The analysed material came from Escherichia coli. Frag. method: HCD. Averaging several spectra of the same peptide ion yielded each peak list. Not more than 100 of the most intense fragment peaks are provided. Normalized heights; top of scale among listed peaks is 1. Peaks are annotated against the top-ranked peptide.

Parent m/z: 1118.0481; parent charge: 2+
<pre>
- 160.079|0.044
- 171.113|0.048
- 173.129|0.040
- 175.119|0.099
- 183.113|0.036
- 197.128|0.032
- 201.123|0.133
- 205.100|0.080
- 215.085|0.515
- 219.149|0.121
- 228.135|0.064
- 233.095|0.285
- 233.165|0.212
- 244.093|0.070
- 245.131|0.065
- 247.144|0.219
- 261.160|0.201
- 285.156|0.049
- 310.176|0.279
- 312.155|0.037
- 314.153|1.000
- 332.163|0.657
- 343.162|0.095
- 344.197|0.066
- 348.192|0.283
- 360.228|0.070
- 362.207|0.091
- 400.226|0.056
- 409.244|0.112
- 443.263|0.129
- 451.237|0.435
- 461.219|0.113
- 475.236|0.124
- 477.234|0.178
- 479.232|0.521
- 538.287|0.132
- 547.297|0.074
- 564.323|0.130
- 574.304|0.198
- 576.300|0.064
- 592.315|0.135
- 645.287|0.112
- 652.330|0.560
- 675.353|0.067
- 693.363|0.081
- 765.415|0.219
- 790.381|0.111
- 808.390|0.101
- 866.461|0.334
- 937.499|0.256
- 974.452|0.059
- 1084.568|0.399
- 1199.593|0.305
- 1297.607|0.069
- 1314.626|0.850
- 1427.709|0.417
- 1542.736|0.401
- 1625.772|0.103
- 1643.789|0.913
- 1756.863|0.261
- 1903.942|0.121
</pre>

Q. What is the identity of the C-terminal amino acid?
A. K, that is, lysine.

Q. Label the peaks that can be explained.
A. y2 +YK 310.176, y3 +V 409.244, y4 +E 538.287, y5 +N 652.330, y6 +I 765.415, y7 +T 866.461, y8 +A 937.499, y9 +F 1084.568, y10 +D 1199.593, y11 +N(deam) 1314.626, y12 +L 1427.709, y13 +D 1542.736, y14 +T 1643.789, y15 +I 1756.863, y16 +F 1903.942, b2 +MT 233.095, b3 +V 332.163, b4 +F 479.232, b5 +I 592.315, b6 +T 693.363, b7 +D 808.390, y14-H2O 1625.772, b2-H2O 215.085, b3-H2O 314.153, b4-H2O 461.219, b5-H2O 574.304, b6-H2O 675.353, b7-H2O 790.381, a2 205.100, a4 451.237, a5 564.323, int(TV-CO) 173.129, int(TV-H2O) 183.113, int(TV) 201.123, int(VF-CO) 219.149, int(IN) 228.135, int(FI-CO) 233.165, int(NE) 244.093, int(VF) 247.144, int(FI) 261.160, int(NEV) 343.162, int(FIT-H2O) 344.197, int(TVF) 348.192, int(VFI) 360.228, int(FIT) 362.207, int(FITD) 477.234

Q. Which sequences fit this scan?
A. MTVFITDLN(deam)DFATINEVYK
P(correct): 0.99
Next best: -

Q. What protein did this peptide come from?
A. Putative reactive intermediate deaminase TdcF (tdcF, P0AGL2), residues 74 to 92.

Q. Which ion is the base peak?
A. The peak at m/z 314.153 is b3-H2O: the first 3 residues (MTV), charge 1+ after loss of water.

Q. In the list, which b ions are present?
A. b2, b3, b4, b5, b6 and b7.

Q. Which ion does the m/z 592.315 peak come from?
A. Peak at m/z 592.315, assigned b5: the first 5 residues (MTVFI), charge 1+.